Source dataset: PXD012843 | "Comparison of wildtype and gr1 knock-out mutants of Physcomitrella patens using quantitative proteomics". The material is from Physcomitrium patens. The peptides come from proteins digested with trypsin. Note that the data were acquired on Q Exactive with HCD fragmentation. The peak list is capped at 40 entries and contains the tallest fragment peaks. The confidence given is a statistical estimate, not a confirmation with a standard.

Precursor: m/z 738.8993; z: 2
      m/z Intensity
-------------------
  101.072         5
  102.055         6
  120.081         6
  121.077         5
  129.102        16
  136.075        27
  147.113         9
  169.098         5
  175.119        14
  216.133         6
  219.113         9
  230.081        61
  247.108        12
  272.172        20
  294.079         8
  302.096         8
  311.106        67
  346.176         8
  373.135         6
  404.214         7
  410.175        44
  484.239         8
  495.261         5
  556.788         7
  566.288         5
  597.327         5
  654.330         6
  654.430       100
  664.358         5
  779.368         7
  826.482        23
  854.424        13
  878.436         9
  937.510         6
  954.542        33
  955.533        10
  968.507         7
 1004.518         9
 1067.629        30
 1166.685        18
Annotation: 175.119 [y1 +R], 654.430 [y6], 826.482 [y8 +GD], 954.542 [y9 +Q], 1067.629 [y10 +L], 1166.685 [y11 +V], 311.106 [b2 +YM[Oxidation]], 410.175 [b3 +V], 937.510 [y9-NH3], 247.108 [b2-CH4SO], 346.176 [b3-CH4SO], 101.072 [immonium Q], 136.075 [immonium Y]
Candidate sequences:
#1 YM[Oxidation]VLQGDPGIVIR [very strong, 99%]
Calculated monoisotopic mass: 1475.7806 Da
Matched intensity: 59%
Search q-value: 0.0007
Neutral mass: 1475.784 Da
Order taken from the database: Y1-M2, G6-D7, P8-I12